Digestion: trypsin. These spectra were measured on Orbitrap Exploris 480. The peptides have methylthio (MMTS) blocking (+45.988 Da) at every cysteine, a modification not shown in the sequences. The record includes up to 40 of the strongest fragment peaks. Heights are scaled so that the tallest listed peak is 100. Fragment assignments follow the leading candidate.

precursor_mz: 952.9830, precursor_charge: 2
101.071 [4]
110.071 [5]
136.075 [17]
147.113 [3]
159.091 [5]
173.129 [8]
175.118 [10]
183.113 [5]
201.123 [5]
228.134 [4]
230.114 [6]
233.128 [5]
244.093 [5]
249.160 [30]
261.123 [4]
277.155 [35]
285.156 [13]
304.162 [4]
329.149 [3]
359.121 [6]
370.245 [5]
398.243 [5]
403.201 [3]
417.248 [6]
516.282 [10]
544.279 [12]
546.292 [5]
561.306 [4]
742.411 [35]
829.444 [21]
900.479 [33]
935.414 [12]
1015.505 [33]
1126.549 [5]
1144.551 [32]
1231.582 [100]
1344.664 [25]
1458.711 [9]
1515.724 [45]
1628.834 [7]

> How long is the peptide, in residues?
The peptide has 17 residues.

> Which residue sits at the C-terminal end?
R (arginine).

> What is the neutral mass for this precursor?
1903.951 Da, calculated as (m/z − 1.00728) × 2.

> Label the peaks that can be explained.
136.075: Y immonium
173.129: internal LS-CO
175.118: y1
183.113: internal LS-H2O
201.123: internal LS
228.134: internal NL
249.160: a2
277.155: b2
285.156: internal IGN
304.162: y2
398.243: internal IGNL
417.248: y3
544.279: b5-NH3
546.292: y4
561.306: b5
742.411: y6
829.444: y7
900.479: y8
1015.505: y9
1126.549: y10-H2O
1144.551: y10
1231.582: y11
1344.664: y12
1458.711: y13
1515.724: y14

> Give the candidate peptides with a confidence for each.
LYIGNLSEDASPVELER (high, 99%)

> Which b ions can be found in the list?
b2 and b5.

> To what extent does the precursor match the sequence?
Error in ppm: -0.7 (calculated m/z 952.9836).

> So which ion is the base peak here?
The m/z 1231.582 peak is y11, meaning the last 11 residues (SEDASPVELER), charge 1+.

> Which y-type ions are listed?
y1, y2, y3, y4, y6, y7, y8, y9, y10, y11, y12, y13 and y14.